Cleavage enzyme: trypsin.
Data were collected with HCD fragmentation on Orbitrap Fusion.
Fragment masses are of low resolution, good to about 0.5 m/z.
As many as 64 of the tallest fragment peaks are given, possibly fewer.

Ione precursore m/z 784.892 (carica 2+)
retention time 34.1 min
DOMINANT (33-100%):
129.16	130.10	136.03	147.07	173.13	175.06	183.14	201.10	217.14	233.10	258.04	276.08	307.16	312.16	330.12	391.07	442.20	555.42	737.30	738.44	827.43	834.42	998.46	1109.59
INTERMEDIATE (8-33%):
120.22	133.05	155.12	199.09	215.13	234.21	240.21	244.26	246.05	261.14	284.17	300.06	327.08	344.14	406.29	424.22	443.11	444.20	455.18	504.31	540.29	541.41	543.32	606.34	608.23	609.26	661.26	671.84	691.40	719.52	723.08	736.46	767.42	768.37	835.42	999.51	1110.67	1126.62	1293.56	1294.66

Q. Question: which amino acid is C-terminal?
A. K = lysine.

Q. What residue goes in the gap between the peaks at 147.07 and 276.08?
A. Observed difference: 129.01. Matching residue: glutamate (E). Residue mass: 129.04.

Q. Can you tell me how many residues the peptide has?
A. A total of 13 residues.

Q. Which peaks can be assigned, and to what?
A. 147.07 [y1 +K]; 276.08 [y2 +E]; 391.07 [y3 +D]; 504.31 [y4 +L]; 827.43 [y6 +HW]; 998.46 [y8 +GN]; 1126.62 [y9 +Q]; 201.10 [b2 +LS]; 330.12 [b3 +E]; 1293.56 [b11]; 129.16 [y1-H2O]; 719.52 [y12-H2O(2+)]; 183.14 [b2-H2O]; 312.16 [b3-H2O]; 173.13 [a2]; 543.32 [a5]; 999.51 [y8+i]

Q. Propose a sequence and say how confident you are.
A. LSELQGNHWLDEK
ID confidence: very strong

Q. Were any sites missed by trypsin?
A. Missed sites: 0.

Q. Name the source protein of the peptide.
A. Polycystin family receptor for egg jelly (A0A8D0Z542), residues 1901 to 1913; it is shared, with other genes numbering 8.

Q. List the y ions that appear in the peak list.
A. y1, y2, y3, y4, y6, y8 and y9.